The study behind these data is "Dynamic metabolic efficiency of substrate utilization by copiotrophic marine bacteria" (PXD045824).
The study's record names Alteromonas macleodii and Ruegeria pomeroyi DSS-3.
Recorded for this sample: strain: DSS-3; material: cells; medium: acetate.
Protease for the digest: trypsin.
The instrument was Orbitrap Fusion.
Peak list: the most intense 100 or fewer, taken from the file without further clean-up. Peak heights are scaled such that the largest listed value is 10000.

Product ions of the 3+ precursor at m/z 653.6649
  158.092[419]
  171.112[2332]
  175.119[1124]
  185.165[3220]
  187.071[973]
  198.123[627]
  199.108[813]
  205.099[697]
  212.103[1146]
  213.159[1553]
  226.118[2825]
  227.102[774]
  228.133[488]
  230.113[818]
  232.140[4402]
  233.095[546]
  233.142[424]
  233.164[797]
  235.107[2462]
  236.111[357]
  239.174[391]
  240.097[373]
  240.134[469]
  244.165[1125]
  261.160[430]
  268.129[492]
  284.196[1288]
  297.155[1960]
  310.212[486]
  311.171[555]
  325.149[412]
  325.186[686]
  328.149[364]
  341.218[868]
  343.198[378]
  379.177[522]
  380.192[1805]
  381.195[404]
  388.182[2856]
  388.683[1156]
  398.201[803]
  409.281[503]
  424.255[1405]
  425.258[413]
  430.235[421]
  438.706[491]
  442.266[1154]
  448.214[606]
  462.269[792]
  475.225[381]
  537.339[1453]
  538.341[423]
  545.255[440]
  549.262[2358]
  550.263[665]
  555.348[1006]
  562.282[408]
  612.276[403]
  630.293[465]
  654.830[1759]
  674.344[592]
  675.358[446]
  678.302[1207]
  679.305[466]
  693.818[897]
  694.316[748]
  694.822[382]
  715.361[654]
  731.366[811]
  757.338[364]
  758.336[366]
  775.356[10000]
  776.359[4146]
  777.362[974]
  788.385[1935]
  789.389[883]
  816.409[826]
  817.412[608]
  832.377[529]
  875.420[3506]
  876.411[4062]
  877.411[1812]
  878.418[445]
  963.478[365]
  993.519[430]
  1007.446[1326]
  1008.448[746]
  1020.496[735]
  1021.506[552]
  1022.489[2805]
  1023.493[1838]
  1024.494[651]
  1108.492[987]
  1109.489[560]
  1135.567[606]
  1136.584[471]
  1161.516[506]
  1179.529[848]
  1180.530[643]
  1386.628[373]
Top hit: IVQTLPQATMTPETTDGR - 99%
Molecular formula: C82H139N23O30S
Monoisotopic mass: 1957.9779 Da
Error: -2.6 ppm
Matched intensity: 64%
Backbone bonds with an ion: 14 of 17
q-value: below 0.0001
Source protein: Peptidase T (pepT, Q5LLU1)
Organism: Ruegeria pomeroyi
Peak labels:
158.09,y1-NH3
175.12,y1
185.17,a2
198.12,int. PQ-CO
199.11,int. TP
205.10,int. TM-CO
212.10,int. QT-H2O
213.16,b2
226.12,int. PQ
227.10,int. PE
228.13,int. VQ
230.11,int. QT
232.14,y2
233.10,int. TM
233.14,y2 13C
297.16,int. PQA
325.19,int. QTL-H2O
328.15,int. TPE
341.22,b3
343.20,int. QTL
379.18,y7-H2O(2+)
388.18,y7(2+)
388.68,y7(2+) 13C
398.20,int. PQAT
424.26,b4-H2O
425.26,b4-H2O 13C
438.71,y8(2+)
442.27,b4
448.21,y4
537.34,b5-H2O
538.34,b5-H2O 13C
549.26,y5
550.26,y5 13C
555.35,b5
630.29,int. PQATMT
678.30,y6
679.31,y6 13C
693.82,y13-H2O(2+)
694.32,y13-H2O(2+) 13C
694.82,y13-H2O(2+) 13C2
758.34,y7-NH3
775.36,y7
776.36,y7 13C
777.36,y7 13C2
876.41,y8
877.41,y8 13C
878.42,y8 13C2
1007.45,y9
1008.45,y9 13C
1108.49,y10
1109.49,y10 13C
1161.52,y11-H2O
1179.53,y11
1180.53,y11 13C
1386.63,y13-H2O
Looks chimeric with: AVIFSGGPDSVTR (2+), giving b2 171.11, b3 284.20, y4 462.27, y6 674.34, y7 731.37, y8 788.39, y9 875.42, y10 1022.49, y11 1135.57